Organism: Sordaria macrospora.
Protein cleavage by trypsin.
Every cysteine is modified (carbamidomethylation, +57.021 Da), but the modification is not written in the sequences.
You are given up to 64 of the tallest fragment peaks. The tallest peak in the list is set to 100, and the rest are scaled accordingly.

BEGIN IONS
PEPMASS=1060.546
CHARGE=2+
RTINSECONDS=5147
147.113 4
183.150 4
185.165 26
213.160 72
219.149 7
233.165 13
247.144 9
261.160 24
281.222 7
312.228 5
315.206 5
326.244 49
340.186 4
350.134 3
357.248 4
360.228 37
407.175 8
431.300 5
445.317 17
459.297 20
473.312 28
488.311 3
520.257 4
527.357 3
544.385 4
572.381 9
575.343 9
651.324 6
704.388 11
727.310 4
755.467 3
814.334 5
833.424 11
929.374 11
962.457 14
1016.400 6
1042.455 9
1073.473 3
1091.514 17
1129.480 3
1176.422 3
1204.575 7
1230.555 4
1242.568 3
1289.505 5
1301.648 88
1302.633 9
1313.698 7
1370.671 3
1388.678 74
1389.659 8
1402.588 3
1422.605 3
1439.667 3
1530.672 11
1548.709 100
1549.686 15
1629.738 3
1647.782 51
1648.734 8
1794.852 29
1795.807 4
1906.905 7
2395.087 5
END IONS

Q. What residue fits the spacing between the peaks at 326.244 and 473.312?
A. The gap comes to 147.068. The residue that fits is phenylalanine (F), residue mass 147.068.

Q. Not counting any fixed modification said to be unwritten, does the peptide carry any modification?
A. No, nothing to report.

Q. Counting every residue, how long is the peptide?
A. 18 residues in total.

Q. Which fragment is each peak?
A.
y1: 147.11
a2: 185.17
b2: 213.16
internal-FV-CO: 219.15
internal-IF-CO: 233.17
internal-FV: 247.14
internal-IF: 261.16
b3: 326.24
internal-PIE: 340.19
internal-VIF: 360.23
internal-FVC: 407.18
a4: 445.32
internal-VIFV: 459.30
b4: 473.31
y4: 488.31
internal-IFVC: 520.26
a5: 544.39
b5: 572.38
y5: 575.34
y11²⁺: 651.32
y6: 704.39
internal-PIEEEE: 727.31
y7: 833.42
y8: 962.46
y9: 1091.51
y11: 1301.65
y12-H2O: 1370.67
y12: 1388.68
y13: 1548.71
y14: 1647.78
y15: 1794.85

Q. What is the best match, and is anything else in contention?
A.
1. IVIFVCSPIEEEESDLIK | confident

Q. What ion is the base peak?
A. m/z 1548.709 is labelled y13, which refers to the last 13 residues (CSPIEEEESDLIK), charge 1+.

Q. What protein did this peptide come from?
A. VWFA domain-containing protein (SMACR_00467, A0A8S9A381), residues 112 to 129.

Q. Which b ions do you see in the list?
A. b2, b3, b4 and b5.